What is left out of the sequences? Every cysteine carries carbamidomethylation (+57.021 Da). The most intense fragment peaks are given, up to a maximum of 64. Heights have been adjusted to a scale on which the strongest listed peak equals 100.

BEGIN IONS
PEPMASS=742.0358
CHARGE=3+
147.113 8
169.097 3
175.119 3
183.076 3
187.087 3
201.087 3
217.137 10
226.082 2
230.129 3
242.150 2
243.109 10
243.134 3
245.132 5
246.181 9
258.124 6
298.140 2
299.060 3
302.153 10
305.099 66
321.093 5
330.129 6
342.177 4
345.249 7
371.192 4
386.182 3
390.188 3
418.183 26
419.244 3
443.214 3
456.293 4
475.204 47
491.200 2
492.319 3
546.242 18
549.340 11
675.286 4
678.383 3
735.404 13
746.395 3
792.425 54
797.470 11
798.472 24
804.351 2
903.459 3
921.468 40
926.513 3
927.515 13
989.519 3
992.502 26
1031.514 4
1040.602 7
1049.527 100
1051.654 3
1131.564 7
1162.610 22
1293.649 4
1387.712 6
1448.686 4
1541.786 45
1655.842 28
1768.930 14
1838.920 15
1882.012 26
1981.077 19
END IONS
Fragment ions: 1541.786 -> y15; 1838.920 -> y18; 1387.712 -> y13; 258.124 -> b2; 175.119 -> y1; 989.519 -> y9; 230.129 -> y3++; 746.395 -> y6; 386.182 -> b3
Leading candidate: AWQPAEPGPGPFSGVLSSFHR 0.90
Molecular formula: C103H146N28O28 | Precursor mass error: -0.3 ppm | Matched intensity: 10% | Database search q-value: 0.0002 | Species: Mus musculus | Measured neutral mass: 2223.086 Da | Order taken from the database: A1-W2, P4-E6, P7-G8, P9-F12, S13-V15, L16-S18, F19-H20

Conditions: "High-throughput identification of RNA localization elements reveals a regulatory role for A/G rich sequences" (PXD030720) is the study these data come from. Taxonomy: Mus musculus. The sample: material: RNA pull-down eluate from differentiated neuronal cell lysate; extract: desthiobiotinylated RNA affinity purification. The protease used was trypsin. Recorded on Q Exactive HF. Where isotope peaks gave a fragment's charge, it was converted to its singly charged m/z.